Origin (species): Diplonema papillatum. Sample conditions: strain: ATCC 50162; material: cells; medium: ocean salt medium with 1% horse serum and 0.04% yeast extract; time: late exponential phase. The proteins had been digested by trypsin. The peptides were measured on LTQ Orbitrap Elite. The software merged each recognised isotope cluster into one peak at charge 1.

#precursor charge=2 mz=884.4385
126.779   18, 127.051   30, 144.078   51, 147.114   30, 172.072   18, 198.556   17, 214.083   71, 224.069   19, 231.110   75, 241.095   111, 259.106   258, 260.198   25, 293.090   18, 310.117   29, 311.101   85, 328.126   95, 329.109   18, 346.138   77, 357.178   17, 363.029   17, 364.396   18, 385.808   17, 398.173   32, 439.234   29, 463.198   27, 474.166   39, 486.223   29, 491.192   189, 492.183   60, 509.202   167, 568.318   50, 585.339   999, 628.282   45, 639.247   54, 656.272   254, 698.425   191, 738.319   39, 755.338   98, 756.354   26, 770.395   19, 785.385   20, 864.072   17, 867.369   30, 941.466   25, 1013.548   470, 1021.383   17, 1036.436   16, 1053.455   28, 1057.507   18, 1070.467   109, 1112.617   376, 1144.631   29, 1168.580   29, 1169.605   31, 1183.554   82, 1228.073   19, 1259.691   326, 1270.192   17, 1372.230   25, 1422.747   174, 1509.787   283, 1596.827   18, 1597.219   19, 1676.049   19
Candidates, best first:
  (cam)-NSSYFVEWIPNNIK - 75%
Ion assignments: a1 = 144.08, y1 = 147.11, b1 = 172.07, a2 = 231.11, b2-H2O = 241.10, b2 = 259.11, y2 = 260.20, b3-H2O = 328.13, b3-NH3 = 329.11, b3 = 346.14, int SYF = 398.17, int IPNN = 439.23, b4-H2O = 491.19, b4 = 509.20, y5-NH3 = 568.32, y5 = 585.34, b5-NH3 = 639.25, b5 = 656.27, y6 = 698.43, b6-NH3 = 738.32, b6 = 755.34, b7-NH3 = 867.37, y8 = 1013.55, b8 = 1070.47, y9 = 1112.62, b9 = 1183.55, y10 = 1259.69, y11 = 1422.75, y12 = 1509.79, y13 = 1596.83